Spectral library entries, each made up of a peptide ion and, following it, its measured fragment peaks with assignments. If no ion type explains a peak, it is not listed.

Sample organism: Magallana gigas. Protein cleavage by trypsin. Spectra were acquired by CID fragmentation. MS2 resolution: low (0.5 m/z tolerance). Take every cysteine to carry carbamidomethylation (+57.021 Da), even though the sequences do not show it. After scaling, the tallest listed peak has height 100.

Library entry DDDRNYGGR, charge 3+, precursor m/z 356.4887
Masse 136.1, Int. 10 [imm. Y]
Masse 231.1, Int. 19 [b_2]
Masse 289.2, Int. 100 [y_3]
Masse 308.6, Int. 9 [b_5²⁺]
Masse 350.7, Int. 27 [p-H2O³⁺]
Masse 390.3, Int. 47 [b_6²⁺]
Masse 419.3, Int. 94 [y_7²⁺]
Masse 452.3, Int. 8 [y_4]
Masse 476.8, Int. 8 [y_8²⁺]
Assignment confidence: confident

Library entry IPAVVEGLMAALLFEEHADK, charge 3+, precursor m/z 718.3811
Masse 680.9, Int. 100 [y_19³⁺]
Masse 728.3, Int. 3 [y_6]
Masse 773.1, Int. 5 [y_14²⁺]
Masse 837.6, Int. 12 [y_15²⁺]
Masse 875.4, Int. 13 [y_7]
Masse 876.5, Int. 6 [y_7+i]
Masse 886.9, Int. 17 [y_16²⁺]
Masse 910.5, Int. 4 [b_9]
Masse 936.7, Int. 20 [y_17²⁺]
Masse 972.2, Int. 27 [y_18²⁺]
Masse 988.5, Int. 6 [y_8]
Masse 989.5, Int. 5 [y_8+i]
Masse 1052.7, Int. 4 [b_11]
Assignment confidence: confident

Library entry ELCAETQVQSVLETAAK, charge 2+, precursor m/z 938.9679
Masse 385.2, Int. 15 [b_3-H2O]
Masse 390.3, Int. 15 [y_4]
Masse 519.3, Int. 21 [y_5]
Masse 632.4, Int. 41 [y_6]
Masse 814.4, Int. 15 [b_7-H2O]
Masse 818.3, Int. 100 [y_8]
Masse 819.4, Int. 19 [y_8+i]
Masse 832.4, Int. 21 [b_7]
Masse 913.4, Int. 62 [b_8-H2O]
Masse 914.4, Int. 25 [b_8-H2O+i]
Masse 946.5, Int. 23 [y_9]
Masse 1045.5, Int. 65 [y_10]
Masse 1046.5, Int. 35 [y_10+i]
Masse 1059.4, Int. 22 [b_9]
Masse 1173.5, Int. 33 [y_11]
Masse 1174.6, Int. 27 [y_11+i]
Masse 1227.5, Int. 16 [b_11-H2O]
Masse 1274.6, Int. 72 [y_12]
Masse 1275.6, Int. 36 [y_12+i]
Masse 1403.7, Int. 19 [y_13]
Masse 1474.7, Int. 16 [y_14]
Assignment confidence: confident